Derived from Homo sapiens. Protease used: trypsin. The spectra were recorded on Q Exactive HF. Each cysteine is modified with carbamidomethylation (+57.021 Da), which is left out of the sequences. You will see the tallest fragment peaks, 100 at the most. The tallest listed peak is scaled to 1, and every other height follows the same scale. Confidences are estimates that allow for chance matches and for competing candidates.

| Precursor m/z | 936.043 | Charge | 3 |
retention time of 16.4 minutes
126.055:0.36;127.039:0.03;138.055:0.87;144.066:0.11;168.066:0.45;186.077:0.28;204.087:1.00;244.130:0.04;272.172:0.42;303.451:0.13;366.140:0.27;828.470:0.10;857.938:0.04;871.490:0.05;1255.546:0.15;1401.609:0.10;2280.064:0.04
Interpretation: unidentified